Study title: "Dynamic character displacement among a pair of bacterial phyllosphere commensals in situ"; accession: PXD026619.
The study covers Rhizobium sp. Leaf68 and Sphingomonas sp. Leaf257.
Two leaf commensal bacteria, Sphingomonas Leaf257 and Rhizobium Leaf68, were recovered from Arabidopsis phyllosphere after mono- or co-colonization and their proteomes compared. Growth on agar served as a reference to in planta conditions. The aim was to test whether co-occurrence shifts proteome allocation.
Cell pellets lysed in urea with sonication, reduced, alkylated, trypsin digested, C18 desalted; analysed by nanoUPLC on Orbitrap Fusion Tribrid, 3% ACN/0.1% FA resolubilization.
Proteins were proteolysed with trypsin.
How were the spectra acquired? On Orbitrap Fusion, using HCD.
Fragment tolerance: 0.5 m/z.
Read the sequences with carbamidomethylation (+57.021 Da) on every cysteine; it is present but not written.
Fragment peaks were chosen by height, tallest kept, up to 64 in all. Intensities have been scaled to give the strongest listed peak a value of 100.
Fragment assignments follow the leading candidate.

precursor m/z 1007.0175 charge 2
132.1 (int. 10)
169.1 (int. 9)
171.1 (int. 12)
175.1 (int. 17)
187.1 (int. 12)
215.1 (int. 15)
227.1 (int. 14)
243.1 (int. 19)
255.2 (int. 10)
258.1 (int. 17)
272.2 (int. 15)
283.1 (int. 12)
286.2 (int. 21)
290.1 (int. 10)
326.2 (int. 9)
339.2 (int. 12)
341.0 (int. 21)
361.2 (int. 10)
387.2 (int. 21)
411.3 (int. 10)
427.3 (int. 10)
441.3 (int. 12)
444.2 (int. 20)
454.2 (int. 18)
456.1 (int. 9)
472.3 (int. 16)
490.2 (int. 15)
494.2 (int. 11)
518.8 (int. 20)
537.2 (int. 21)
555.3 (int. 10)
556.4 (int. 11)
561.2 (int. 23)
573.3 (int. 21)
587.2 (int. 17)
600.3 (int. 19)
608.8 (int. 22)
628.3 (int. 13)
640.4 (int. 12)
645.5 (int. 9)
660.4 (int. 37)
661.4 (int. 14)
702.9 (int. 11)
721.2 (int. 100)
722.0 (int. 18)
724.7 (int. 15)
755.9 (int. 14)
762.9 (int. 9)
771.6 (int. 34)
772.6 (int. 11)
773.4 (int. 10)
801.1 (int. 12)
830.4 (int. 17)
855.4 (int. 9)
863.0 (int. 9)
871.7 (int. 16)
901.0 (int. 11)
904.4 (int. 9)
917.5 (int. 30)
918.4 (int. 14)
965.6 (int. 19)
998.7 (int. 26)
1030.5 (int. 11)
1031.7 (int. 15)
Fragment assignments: 169.1 is b2-H2O, 175.1 is y1, 187.1 is b2, 272.2 is y2-H2O, 290.1 is y2, 361.2 is y3, 444.2 is a5, 454.2 is b5-H2O, 472.3 is b5, 490.2 is y4, 555.3 is b6-H2O, 561.2 is y5, 573.3 is b6, 660.4 is y6, 661.4 is y6 isotope, 721.2 is y14++, 771.6 is y15++, 773.4 is y7, 830.4 is y8, 855.4 is b9, 917.5 is y9, 918.4 is y9 isotope, 1030.5 is y10
Candidate sequences: {"SVDGLTPGQQLSGIVAEADR": 0.99}
PTMs: none | Chemical formula: C84H141N25O32 | Precursor error: +1.5 ppm | Bond coverage: 14 of 19 | Source protein: Polyphosphate kinase (ppk, A0ABU5LLJ1) | Position in protein: 88-107 | Measured neutral mass: 2012.020 Da